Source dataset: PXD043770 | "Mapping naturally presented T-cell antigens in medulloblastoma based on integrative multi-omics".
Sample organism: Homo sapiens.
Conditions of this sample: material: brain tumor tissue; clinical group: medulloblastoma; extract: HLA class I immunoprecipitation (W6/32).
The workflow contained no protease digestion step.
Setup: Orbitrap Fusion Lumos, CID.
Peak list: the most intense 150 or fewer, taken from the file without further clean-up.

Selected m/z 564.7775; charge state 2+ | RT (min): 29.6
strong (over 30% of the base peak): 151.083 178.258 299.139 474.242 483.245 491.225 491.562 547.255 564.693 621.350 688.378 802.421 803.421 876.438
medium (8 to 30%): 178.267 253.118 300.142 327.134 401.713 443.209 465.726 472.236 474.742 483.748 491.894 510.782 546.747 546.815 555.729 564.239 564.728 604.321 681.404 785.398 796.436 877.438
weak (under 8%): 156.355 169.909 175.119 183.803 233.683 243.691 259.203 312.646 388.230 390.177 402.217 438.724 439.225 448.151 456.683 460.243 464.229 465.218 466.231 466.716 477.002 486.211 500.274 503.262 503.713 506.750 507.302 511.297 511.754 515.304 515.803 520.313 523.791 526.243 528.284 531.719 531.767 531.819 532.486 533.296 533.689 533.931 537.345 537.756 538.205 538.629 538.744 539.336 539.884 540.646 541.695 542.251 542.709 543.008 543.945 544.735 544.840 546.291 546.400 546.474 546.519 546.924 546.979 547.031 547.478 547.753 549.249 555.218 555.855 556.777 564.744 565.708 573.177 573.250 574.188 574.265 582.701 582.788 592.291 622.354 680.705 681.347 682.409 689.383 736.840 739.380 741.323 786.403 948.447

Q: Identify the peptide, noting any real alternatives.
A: YYNGKIHAY (confidence 0.99)

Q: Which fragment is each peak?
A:
802.421  y7
299.139  a2
474.242  b8(2+)
688.378  y6
483.245  y8(2+)
876.438  b7
803.421  y7+i
327.134  b2
465.726  b8-NH3(2+)
483.748  y8(2+)+i
253.118  y2
474.742  b8(2+)+i
785.398  y7-NH3
300.142  a2+i
877.438  b7+i
401.713  y7(2+)
390.177  y3
438.724  b7(2+)
466.231  b8-NH3(2+)+i
739.380  b6
402.217  y7(2+)+i
786.403  y7-NH3+i
689.383  y6+i
948.447  y8-NH3
439.225  b7(2+)+i
503.262  y4

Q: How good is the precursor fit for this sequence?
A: The expected m/z is 564.7773, making the error +0.4 ppm.

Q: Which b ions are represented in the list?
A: b2, b6, b7 and b8.